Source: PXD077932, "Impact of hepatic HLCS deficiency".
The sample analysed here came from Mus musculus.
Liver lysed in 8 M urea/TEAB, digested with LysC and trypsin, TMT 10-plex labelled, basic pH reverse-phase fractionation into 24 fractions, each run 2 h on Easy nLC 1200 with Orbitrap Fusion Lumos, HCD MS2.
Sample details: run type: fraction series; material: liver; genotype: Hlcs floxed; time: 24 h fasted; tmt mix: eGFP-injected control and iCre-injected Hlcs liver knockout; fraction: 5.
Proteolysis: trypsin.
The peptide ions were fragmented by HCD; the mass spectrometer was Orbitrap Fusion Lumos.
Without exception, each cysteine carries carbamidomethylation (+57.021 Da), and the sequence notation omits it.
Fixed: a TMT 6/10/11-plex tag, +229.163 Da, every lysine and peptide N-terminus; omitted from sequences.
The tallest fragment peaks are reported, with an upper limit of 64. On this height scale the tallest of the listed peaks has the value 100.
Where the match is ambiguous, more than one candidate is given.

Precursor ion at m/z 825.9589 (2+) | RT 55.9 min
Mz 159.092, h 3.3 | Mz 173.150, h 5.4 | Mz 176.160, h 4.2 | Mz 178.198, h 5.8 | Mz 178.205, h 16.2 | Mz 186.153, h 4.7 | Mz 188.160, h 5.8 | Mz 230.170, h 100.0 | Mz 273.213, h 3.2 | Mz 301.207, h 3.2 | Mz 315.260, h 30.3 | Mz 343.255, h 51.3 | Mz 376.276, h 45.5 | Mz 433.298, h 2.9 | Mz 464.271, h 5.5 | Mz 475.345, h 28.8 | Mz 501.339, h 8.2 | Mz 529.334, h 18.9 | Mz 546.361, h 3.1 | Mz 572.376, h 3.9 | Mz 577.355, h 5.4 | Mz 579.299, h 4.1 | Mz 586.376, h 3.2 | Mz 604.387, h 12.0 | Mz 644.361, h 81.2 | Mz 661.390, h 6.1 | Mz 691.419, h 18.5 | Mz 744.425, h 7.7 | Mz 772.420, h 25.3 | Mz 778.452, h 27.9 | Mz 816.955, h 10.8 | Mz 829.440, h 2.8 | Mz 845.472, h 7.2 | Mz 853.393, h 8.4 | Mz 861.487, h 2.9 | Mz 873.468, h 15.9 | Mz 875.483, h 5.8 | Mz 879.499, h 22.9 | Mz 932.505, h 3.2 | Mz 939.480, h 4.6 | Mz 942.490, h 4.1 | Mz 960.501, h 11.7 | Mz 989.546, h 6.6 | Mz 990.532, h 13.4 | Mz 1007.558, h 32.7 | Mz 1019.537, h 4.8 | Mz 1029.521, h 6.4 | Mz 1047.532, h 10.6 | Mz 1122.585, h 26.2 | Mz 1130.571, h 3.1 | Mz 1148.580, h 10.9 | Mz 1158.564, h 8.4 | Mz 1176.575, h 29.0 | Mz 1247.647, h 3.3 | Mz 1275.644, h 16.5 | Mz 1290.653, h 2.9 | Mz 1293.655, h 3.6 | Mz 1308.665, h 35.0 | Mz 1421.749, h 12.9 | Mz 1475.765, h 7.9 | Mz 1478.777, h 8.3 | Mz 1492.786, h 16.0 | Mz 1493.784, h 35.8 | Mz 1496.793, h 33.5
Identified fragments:
m/z 376.28: y_1
m/z 475.35: y_2
m/z 604.39: y_3
m/z 691.42: y_4
m/z 778.45: y_5
m/z 879.50: y_6
m/z 1007.56: y_7
m/z 1122.59: y_8
m/z 1308.67: y_9
m/z 343.26: b_1
m/z 529.33: b_2
m/z 644.36: b_3
m/z 772.42: b_4
m/z 873.47: b_5
m/z 960.50: b_6
m/z 1047.53: b_7
m/z 1176.58: b_8
m/z 1275.64: b_9
m/z 586.38: y_3-H2O
m/z 861.49: y_6-H2O
m/z 989.55: y_7-H2O
m/z 990.53: y_7-NH3
m/z 1290.65: y_9-H2O
m/z 942.49: b_6-H2O
m/z 1029.52: b_7-H2O
m/z 1158.56: b_8-H2O
m/z 315.26: a_1
m/z 501.34: a_2
m/z 744.43: a_4
m/z 845.47: a_5
m/z 932.51: a_6
m/z 1019.54: a_7
m/z 1148.58: a_8
m/z 1247.65: a_9
m/z 816.96: p-H2O^2
m/z 159.09: imm. W
m/z 230.17: whole tag
Candidates:
- LWDQTSSEVK (near certain, 99%)
Modifications: only the fixed ones
Chemical formula: C68[13C]8H121N15[15N]2O23
Matched intensity: 77%
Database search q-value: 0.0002
Organism: Mus musculus
Measured neutral mass: 1649.903 Da
Order not shown by the fragments: none